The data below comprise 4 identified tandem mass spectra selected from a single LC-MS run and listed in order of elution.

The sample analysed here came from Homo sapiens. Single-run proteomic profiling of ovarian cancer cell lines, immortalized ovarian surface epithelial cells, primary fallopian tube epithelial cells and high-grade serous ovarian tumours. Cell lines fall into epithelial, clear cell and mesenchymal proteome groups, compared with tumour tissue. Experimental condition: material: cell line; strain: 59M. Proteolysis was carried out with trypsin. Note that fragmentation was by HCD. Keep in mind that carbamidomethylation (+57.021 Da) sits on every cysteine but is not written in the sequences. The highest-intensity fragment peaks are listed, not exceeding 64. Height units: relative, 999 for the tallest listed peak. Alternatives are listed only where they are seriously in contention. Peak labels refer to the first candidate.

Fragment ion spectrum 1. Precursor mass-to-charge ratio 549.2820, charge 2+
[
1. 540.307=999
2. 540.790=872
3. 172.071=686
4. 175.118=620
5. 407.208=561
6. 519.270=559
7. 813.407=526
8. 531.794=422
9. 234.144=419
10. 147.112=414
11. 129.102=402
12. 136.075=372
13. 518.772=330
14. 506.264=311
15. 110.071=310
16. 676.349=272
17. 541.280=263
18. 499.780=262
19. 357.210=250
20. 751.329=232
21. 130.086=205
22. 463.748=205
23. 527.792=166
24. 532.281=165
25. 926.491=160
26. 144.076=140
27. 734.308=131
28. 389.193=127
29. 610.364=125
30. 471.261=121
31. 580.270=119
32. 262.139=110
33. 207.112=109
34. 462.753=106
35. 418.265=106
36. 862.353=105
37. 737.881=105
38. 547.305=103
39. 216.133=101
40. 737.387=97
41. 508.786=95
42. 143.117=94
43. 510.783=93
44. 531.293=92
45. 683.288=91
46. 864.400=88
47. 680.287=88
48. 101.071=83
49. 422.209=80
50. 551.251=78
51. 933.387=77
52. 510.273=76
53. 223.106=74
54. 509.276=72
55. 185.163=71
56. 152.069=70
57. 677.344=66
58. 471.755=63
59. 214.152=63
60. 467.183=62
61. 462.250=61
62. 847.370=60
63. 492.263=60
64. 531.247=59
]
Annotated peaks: 147.112 [y1]; 234.144 [y2]; 418.265 [y4]; 547.305 [y5]; 676.349 [y6]; 813.407 [y7]; 407.208 [y7++]; 926.491 [y8]; 463.748 [y8++]; 172.071 [b1]; 422.209 [b3]; 551.251 [b4]; 751.329 [b6]; 129.102 [y1-H2O]; 130.086 [y1-NH3]; 216.133 [y2-H2O]; 734.308 [b6-NH3]; 144.076 [a1]; 101.071 [immonium Q]; 110.071 [immonium H]
Top hit: (carb)-QIHEEALSK [very high, 99%]
Chemical formula: C46H76N14O17; Bond coverage: 8 of 8; Species: Homo sapiens

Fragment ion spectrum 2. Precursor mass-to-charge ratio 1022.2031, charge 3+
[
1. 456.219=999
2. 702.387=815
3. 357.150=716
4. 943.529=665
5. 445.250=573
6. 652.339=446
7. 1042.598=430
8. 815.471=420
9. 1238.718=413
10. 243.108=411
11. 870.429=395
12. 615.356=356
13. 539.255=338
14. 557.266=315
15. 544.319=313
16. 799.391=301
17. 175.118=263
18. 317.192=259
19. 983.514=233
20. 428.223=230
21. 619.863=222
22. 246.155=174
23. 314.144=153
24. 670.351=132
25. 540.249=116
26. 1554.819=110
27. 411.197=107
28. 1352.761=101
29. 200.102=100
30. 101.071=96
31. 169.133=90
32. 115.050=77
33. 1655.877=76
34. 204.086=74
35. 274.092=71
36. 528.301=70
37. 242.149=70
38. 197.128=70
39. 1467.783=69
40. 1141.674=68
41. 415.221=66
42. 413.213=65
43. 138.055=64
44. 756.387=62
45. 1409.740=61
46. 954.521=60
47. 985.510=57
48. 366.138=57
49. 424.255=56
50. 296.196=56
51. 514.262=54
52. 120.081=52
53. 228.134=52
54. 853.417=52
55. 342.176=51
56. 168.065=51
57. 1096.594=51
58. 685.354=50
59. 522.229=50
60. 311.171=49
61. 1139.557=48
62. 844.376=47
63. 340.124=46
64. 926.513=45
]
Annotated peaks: 175.118 [y1]; 246.155 [y2]; 317.192 [y3]; 445.250 [y4]; 544.319 [y5]; 615.356 [y6]; 702.387 [y7]; 815.471 [y8]; 943.529 [y9]; 1042.598 [y10]; 1141.674 [y11]; 1238.718 [y12]; 619.863 [y12++]; 1352.761 [y13]; 1467.783 [y14]; 1554.819 [y15]; 1655.877 [y16]; 115.050 [b1]; 243.108 [b2]; 357.150 [b3]; 456.219 [b4]; 557.266 [b5]; 670.351 [b6]; 799.391 [b7]; 870.429 [b8]; 983.514 [b9]; 1096.594 [b10]; 1409.740 [b13]; 428.223 [y4-NH3]; 685.354 [y7-NH3]; 340.124 [b3-NH3]; 539.255 [b5-H2O]; 652.339 [b6-H2O]; 169.133 [int PV-CO]; 197.128 [int PV]; 200.102 [int QA]; 228.134 [int VQ]; 242.149 [int LQ]; 296.196 [int PVV]; 311.171 [int NPV]; 314.144 [int QNA]; 342.176 [int QNV]; 415.221 [int TLEA]; 424.255 [int PVVQ]; 101.071 [immonium Q]
Top hit: (carb)-AQNVTLEAILQNATSDNPVVQLSAVQAAR [very high, 99%]
Chemical formula: C129H218N40O46; Bond coverage: 26 of 28; Species: Homo sapiens

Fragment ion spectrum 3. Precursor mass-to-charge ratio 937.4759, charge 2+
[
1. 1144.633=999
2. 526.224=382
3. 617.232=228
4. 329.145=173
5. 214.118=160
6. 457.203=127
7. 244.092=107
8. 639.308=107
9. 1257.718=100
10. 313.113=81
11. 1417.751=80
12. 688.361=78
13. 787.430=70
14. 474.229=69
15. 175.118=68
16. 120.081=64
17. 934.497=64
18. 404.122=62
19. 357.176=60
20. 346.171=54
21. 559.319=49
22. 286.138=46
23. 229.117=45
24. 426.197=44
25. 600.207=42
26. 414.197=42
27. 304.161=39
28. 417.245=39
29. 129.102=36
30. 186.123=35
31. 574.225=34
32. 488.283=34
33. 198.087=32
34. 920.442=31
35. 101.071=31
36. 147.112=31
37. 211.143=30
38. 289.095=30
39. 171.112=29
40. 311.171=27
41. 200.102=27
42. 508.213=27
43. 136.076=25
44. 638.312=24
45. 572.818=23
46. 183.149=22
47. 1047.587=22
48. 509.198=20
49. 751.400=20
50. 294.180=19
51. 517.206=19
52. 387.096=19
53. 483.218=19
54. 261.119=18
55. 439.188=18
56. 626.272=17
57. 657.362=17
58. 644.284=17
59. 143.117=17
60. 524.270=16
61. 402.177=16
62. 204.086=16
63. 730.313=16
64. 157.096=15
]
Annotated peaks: 175.118 [y1]; 304.161 [y2]; 417.245 [y3]; 488.283 [y4]; 559.319 [y5]; 688.361 [y6]; 787.430 [y7]; 934.497 [y8]; 1047.587 [y9]; 1144.633 [y10]; 572.818 [y10++]; 1257.718 [y11]; 1417.751 [y12]; 214.118 [b2]; 329.145 [b3]; 457.203 [b4]; 617.232 [b5]; 730.313 [b6]; 439.188 [b4-H2O]; 600.207 [b5-NH3]; 186.123 [a2]; 183.149 [int IP-CO]; 211.143 [int IP]; 229.117 [int ID]; 244.092 [int DQ]; 289.095 [int QC]; 357.176 [int IDQ]; 402.177 [int QCI]; 404.122 [int DQC]; 517.206 [int IDQC]; 657.362 [int PLFVEA]; 101.071 [immonium Q]; 120.081 [immonium F]
Top hit: (carb)-GIDQCIPLFVEAALER [very high, 99%]
Chemical formula: C82H132N22O26S; Bond coverage: 14 of 15; Species: Homo sapiens

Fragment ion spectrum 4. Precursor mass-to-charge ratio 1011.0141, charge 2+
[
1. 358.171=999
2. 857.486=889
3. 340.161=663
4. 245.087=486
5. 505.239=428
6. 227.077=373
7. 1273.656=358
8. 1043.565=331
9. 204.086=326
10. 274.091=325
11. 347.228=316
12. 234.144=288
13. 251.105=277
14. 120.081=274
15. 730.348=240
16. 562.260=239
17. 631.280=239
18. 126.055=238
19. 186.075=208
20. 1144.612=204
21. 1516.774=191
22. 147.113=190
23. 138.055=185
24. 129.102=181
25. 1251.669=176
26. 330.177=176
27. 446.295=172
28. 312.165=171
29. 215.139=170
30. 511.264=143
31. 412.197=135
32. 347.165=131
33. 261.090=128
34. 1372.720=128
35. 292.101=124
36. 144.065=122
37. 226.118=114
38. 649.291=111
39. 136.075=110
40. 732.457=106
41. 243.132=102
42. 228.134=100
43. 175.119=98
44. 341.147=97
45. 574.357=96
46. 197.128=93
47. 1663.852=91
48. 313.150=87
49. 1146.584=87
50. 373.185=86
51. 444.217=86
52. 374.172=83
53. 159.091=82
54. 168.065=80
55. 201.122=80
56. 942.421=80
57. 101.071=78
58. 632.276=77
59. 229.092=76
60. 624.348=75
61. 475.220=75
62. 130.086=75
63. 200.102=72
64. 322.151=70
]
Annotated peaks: 147.113 [y1]; 234.144 [y2]; 347.228 [y3]; 446.295 [y4]; 574.357 [y5]; 857.486 [y7]; 1043.565 [y8]; 1144.612 [y9]; 1273.656 [y10]; 1372.720 [y11]; 1516.774 [y13]; 1663.852 [y14]; 245.087 [b2]; 358.171 [b3]; 505.239 [b4]; 562.260 [b5]; 649.291 [b6]; 129.102 [y1-H2O]; 130.086 [y1-NH3]; 227.077 [b2-H2O]; 340.161 [b3-H2O]; 341.147 [b3-NH3]; 631.280 [b6-H2O]; 730.348 [b7-H2O]; 330.177 [a3]; 201.122 [int SL]; 228.134 [int QV]; 412.197 [int PWQ]; 511.264 [int PWQV]; 624.348 [int PWQVL]; 101.071 [immonium Q]; 120.081 [immonium F]; 159.091 [immonium W]
Top hit: (carb)-NSLFGSVETWPWQVLSK [high, 90%]
Chemical formula: C94H137N23O27; Bond coverage: 14 of 16; Species: Homo sapiens